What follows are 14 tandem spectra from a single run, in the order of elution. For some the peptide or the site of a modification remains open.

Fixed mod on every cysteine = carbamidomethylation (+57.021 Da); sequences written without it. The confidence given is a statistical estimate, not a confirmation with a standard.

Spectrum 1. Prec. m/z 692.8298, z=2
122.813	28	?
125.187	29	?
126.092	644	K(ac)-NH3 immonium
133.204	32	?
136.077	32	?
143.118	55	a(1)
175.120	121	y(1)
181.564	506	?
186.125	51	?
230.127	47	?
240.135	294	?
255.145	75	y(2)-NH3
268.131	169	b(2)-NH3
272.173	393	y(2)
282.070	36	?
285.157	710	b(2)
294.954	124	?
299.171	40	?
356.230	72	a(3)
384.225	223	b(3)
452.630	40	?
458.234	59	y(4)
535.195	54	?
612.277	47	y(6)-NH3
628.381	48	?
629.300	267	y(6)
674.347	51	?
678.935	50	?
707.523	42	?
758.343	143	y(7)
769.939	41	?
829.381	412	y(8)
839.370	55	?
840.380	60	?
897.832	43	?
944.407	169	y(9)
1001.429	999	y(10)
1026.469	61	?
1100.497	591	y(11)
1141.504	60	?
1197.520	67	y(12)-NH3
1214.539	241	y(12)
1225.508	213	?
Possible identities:
1. K(ac)NVGDAEGNGEPR - confident
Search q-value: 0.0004
Organism: Saccharomyces cerevisiae

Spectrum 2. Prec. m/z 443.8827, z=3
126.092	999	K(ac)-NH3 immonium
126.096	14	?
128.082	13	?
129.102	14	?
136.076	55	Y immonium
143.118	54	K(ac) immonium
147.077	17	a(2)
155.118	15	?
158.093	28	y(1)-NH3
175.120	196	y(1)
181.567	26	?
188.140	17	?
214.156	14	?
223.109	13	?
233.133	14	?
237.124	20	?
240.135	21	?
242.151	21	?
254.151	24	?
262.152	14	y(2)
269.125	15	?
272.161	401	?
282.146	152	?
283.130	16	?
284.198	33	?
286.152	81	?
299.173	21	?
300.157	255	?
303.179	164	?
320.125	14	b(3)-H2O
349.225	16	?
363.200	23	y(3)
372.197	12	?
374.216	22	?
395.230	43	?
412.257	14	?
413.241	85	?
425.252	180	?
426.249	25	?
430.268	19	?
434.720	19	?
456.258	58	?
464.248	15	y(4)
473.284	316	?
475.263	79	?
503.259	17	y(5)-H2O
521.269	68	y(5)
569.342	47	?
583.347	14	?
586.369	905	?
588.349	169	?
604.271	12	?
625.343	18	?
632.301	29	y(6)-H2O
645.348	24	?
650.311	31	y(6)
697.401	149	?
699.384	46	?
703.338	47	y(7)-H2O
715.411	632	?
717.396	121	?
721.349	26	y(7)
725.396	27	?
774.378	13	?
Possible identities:
1. SSYTK(ac)AEGTTSR - leaning
2. (ac)-SSYTKAEGTTSR - doubtful
The doubt is over which residue is modified.
Organism: Saccharomyces cerevisiae

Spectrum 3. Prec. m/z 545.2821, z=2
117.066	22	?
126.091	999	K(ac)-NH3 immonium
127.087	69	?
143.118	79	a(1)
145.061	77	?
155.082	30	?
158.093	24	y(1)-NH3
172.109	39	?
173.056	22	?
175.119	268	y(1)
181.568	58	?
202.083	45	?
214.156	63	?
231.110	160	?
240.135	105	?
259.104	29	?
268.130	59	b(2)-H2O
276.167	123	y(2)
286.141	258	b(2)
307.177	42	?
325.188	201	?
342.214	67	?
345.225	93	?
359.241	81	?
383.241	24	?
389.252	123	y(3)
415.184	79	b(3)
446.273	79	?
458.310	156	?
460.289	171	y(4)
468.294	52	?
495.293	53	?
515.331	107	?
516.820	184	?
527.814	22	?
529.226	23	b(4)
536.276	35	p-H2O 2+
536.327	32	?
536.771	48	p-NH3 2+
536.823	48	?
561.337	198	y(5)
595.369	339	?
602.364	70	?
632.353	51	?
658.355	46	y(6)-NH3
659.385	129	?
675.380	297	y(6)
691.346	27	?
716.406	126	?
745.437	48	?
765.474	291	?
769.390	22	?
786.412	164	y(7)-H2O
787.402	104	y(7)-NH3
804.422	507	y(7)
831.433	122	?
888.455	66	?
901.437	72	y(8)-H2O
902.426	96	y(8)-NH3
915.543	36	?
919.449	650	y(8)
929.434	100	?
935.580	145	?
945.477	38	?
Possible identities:
1. K(ac)DENTALTR - confident
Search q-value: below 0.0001
Organism: Saccharomyces cerevisiae

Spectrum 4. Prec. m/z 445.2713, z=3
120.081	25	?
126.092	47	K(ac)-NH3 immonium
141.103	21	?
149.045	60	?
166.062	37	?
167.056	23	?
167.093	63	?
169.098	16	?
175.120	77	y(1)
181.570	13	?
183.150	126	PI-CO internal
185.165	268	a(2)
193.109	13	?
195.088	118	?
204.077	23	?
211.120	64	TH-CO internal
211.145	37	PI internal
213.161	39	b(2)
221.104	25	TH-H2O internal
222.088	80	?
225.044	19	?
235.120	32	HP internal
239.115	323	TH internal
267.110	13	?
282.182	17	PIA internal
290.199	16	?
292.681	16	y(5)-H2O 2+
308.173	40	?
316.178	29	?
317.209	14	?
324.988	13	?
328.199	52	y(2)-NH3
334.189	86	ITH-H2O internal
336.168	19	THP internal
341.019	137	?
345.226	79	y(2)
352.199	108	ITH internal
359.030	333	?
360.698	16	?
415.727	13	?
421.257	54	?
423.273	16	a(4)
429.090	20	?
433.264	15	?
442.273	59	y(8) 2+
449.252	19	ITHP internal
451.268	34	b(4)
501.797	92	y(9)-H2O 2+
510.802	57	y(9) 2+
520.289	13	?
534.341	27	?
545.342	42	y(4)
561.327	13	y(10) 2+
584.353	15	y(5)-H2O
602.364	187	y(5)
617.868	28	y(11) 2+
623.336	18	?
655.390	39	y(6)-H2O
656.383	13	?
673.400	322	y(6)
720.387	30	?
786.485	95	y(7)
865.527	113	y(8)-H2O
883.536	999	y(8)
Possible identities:
1. VITHPIAGTVK(ac)R - confident
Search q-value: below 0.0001
Organism: Saccharomyces cerevisiae

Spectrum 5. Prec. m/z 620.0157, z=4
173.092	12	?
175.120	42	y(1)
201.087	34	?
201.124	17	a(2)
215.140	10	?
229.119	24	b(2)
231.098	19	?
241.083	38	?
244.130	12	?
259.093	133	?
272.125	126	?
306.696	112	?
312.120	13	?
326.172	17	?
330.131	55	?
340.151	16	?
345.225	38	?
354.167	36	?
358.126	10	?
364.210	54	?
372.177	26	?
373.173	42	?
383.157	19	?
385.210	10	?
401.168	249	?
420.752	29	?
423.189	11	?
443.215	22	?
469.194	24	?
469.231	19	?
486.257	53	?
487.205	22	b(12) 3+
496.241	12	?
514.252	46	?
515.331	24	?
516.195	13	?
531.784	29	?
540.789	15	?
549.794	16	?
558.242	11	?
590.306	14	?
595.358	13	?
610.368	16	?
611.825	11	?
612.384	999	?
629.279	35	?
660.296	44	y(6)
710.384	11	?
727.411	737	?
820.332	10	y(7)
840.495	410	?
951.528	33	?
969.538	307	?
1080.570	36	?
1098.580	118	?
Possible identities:
1. DIGYHHTPYTNCPTCPADSDR - fairly confident
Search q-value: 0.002
Organism: Saccharomyces cerevisiae

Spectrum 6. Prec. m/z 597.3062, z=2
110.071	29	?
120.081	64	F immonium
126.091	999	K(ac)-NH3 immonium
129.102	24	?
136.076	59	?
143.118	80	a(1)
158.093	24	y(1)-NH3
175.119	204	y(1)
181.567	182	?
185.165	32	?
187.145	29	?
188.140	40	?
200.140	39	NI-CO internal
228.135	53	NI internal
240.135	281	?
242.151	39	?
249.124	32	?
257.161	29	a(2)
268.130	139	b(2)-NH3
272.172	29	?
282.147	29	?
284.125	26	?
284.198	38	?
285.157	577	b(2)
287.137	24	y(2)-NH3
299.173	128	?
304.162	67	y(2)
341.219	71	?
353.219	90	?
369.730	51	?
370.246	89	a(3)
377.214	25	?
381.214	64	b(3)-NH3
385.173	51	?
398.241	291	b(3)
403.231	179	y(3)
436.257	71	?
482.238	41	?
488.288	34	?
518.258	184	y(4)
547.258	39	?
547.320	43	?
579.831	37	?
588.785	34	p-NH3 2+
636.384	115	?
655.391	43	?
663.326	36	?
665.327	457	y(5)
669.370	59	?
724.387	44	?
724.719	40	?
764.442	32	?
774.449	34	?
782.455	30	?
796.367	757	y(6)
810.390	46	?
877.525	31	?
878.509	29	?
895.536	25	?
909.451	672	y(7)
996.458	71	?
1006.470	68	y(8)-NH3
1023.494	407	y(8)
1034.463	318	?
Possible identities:
1. K(ac)NIMFDVER - confident
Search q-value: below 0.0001
Organism: Saccharomyces cerevisiae

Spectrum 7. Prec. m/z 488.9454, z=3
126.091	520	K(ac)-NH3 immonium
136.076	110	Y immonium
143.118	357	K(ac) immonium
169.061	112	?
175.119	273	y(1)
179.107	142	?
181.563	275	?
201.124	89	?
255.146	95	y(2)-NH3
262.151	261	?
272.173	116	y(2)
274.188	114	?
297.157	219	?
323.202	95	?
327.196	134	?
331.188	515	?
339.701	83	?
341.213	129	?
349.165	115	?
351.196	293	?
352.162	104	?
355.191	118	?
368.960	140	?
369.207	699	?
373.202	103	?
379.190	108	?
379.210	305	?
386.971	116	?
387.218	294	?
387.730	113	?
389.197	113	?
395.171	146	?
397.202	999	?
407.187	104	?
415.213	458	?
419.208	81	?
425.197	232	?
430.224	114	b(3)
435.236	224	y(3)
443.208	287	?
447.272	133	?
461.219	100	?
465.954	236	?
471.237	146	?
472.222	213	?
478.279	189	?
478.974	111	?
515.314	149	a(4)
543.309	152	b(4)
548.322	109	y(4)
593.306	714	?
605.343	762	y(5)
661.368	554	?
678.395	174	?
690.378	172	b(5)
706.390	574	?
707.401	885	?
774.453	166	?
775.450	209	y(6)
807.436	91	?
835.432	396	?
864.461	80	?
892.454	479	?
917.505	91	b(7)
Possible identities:
1. RLCIFK(ac)GIYPR - confident
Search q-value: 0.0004
Organism: Saccharomyces cerevisiae

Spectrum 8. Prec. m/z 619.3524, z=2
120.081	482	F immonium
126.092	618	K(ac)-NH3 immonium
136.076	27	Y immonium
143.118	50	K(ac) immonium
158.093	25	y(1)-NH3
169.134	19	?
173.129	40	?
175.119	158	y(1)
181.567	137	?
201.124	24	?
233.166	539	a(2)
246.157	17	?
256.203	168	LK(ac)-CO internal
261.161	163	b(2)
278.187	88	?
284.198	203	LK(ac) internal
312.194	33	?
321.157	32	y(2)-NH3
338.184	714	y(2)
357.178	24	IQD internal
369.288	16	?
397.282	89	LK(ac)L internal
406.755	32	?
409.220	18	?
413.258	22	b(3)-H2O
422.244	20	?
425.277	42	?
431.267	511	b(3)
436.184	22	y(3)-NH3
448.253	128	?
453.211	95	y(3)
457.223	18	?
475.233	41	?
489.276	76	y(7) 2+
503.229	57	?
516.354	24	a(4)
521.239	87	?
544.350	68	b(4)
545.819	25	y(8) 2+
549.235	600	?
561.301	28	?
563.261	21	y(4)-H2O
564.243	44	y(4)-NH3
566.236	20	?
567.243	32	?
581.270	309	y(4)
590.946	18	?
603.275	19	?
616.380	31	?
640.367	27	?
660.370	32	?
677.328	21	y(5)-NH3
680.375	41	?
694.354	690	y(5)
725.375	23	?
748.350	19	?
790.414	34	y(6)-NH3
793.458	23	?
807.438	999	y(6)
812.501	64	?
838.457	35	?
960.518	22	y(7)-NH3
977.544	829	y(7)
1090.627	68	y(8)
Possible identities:
1. FLK(ac)LIQDYR - confident
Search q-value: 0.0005

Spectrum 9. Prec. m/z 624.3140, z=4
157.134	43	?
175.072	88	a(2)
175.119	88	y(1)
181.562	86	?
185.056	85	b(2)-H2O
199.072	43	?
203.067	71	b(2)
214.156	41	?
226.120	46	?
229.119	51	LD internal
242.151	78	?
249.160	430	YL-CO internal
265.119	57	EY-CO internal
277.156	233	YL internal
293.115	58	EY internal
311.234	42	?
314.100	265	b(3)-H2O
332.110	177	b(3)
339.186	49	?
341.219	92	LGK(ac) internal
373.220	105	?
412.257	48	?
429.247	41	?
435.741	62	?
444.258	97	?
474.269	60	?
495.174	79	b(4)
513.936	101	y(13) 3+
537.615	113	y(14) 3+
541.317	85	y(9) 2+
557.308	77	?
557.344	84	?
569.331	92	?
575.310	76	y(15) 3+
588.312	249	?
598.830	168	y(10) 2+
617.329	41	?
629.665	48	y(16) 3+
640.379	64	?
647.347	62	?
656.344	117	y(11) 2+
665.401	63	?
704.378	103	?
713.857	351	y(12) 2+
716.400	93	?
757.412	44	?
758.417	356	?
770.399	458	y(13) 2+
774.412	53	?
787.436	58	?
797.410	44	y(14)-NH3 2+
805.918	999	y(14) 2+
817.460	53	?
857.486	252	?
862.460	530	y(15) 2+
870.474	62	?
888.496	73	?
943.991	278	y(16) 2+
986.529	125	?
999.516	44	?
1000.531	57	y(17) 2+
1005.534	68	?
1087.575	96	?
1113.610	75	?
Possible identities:
1. DSEYLYLALDDDRLGK(ac)VHSSR - confident
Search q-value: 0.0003
Organism: Saccharomyces cerevisiae

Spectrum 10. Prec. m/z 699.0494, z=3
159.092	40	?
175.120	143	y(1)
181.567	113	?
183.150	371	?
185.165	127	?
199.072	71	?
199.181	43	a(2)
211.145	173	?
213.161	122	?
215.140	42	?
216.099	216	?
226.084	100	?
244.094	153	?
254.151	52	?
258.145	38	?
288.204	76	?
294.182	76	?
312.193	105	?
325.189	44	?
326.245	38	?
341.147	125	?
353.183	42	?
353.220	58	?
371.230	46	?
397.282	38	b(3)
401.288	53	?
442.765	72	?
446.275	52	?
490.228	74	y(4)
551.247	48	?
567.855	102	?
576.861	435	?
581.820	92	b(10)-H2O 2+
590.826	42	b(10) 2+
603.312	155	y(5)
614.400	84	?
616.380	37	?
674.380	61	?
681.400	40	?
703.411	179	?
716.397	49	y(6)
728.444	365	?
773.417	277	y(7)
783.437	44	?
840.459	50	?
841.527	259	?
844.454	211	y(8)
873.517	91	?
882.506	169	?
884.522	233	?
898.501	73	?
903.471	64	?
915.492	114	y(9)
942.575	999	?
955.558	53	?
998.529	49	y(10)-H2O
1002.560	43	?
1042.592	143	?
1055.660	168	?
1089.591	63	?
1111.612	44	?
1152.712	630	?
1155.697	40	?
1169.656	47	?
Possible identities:
1. ILK(ac)HLGLM(ox)DTAAGILEEGR - leaning
2. (ac)-ILKHLGLM(ox)DTAAGILEEGR - doubtful
The doubt is over which residue is modified.
Organism: Saccharomyces cerevisiae
Looks chimeric with: NEPITINNVLLR (2+), giving b(2) at 244.094; y(2) at 288.204; b(3) at 341.147; y(3) at 401.288; y(5) at 614.400; y(6) at 728.444; y(7) at 841.527; y(8) at 942.575; y(9) at 1055.660; y(10) at 1152.712

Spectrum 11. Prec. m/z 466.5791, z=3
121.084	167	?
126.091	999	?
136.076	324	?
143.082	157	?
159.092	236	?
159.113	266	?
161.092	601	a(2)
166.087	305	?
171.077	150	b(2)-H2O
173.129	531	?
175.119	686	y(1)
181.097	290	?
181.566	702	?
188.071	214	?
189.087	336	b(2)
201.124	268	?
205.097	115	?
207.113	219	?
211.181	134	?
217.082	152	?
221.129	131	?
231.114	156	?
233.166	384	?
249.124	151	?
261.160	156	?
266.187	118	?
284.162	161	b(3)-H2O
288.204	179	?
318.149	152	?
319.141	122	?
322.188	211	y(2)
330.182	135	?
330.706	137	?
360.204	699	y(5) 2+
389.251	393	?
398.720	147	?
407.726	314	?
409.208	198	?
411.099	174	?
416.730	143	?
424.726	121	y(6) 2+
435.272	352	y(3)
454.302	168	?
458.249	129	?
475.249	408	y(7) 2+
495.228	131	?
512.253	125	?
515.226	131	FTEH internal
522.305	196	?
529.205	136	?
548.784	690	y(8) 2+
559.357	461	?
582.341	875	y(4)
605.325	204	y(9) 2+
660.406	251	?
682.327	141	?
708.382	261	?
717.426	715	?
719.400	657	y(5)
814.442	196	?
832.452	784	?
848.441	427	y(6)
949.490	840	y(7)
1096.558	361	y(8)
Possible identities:
1. TSLFTEHFIFR - confident
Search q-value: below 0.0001
Organism: Saccharomyces cerevisiae

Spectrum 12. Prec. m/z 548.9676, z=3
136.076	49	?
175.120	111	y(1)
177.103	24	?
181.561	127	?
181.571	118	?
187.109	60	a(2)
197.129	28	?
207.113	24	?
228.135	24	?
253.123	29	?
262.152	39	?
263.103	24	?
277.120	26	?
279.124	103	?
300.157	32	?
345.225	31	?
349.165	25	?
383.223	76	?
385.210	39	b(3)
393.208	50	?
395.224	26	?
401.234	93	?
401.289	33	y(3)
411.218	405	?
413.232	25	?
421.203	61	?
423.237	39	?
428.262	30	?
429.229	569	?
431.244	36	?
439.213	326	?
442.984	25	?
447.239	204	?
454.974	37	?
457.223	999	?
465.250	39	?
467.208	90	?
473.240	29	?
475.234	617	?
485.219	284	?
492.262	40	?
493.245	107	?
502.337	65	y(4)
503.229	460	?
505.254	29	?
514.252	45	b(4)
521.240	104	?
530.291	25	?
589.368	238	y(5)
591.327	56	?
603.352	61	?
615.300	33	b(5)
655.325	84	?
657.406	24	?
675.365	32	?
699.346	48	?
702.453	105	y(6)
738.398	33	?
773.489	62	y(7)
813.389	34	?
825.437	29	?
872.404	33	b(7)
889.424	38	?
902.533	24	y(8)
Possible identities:
1. DVK(ac)ETQEALSTLLR - leaning
2. (ac)-DVKETQEALSTLLR - doubtful
The doubt is over which residue is modified.
Organism: Saccharomyces cerevisiae

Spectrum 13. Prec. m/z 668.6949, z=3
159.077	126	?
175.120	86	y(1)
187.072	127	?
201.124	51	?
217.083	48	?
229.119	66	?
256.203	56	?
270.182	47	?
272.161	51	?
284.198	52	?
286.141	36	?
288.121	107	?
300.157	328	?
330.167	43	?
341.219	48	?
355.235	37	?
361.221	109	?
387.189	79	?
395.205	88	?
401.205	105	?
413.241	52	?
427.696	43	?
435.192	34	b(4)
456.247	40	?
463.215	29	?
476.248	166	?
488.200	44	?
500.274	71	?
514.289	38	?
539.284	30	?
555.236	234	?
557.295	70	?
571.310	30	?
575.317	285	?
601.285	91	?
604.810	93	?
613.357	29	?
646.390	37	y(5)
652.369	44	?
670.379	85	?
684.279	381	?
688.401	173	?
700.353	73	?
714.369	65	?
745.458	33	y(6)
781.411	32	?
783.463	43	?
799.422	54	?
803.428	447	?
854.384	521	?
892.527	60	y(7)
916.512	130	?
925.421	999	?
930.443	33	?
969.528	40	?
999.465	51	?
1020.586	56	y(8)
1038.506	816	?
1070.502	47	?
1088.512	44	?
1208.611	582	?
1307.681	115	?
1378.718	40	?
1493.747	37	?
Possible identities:
1. SSLM(ox)IPNPQQFVK(ac)STLR - fairly confident
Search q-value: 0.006
Organism: Saccharomyces cerevisiae

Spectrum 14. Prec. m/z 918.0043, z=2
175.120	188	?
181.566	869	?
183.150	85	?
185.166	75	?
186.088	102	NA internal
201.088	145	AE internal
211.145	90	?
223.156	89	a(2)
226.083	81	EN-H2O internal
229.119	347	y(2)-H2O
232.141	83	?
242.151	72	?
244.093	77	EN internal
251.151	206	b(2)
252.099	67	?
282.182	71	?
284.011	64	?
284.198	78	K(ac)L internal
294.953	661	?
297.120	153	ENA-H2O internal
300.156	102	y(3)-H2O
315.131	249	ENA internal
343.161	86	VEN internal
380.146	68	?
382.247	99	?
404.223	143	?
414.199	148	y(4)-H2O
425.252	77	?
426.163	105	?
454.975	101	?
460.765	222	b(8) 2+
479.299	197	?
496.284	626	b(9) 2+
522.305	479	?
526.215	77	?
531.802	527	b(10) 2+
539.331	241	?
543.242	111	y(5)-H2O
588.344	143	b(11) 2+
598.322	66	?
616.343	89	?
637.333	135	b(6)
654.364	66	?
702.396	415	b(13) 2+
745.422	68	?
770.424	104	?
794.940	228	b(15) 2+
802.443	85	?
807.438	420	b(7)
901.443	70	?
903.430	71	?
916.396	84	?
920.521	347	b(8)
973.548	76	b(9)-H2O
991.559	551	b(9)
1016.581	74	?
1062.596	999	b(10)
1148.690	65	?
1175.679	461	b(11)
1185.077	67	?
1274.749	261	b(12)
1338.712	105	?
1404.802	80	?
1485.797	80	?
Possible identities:
1. HLASVEK(ac)LAALVENAEV - confident
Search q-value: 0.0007
Organism: Saccharomyces cerevisiae

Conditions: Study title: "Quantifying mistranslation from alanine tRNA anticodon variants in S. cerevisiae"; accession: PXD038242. Derived from Saccharomyces cerevisiae. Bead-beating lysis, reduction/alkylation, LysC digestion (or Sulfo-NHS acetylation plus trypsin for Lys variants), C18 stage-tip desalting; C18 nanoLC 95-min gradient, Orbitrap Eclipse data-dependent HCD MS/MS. Sample conditions: material: cells; medium: medium lacking leucine and uracil. Digestion was done with trypsin. Measured on Orbitrap Eclipse (HCD).